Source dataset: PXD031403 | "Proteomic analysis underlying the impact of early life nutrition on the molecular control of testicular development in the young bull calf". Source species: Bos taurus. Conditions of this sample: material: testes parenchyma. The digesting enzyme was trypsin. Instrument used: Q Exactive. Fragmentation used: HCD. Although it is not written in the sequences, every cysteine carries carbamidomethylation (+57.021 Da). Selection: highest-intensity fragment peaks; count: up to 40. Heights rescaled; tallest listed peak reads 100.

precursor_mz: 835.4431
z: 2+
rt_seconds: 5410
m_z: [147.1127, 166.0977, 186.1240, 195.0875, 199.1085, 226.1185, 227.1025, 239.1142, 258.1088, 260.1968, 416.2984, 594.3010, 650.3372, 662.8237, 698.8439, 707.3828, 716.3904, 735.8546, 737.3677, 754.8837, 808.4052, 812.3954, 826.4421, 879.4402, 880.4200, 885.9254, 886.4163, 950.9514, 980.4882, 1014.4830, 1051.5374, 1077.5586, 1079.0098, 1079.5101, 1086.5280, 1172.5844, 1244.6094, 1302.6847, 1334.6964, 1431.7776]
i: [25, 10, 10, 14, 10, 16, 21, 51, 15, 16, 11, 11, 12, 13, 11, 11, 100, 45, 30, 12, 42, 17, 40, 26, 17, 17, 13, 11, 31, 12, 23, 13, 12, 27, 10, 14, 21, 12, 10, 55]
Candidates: {"HTPPSVVTDLFTDIK": 0.90}
Modified residues: none
Molecular formula: C76H120N18O24
Monoisotopic mass: 1668.8723 Da
Share of listed intensity explained: 34%
Bond coverage: 3 of 14
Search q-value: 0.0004
Protein match: Nesprin-2 (SYNE2, F1MF78)
Protein positions: 48-62
Species: Bos taurus
Precursor neutral mass: 1668.872 Da
Peak annotations: 716.3904 [y13++], 1431.7776 [y13], 239.1142 [b2], 826.4421 [precursor-H2O++], 147.1127 [y1], 260.1968 [y2], 707.3828 [y13-H2O++]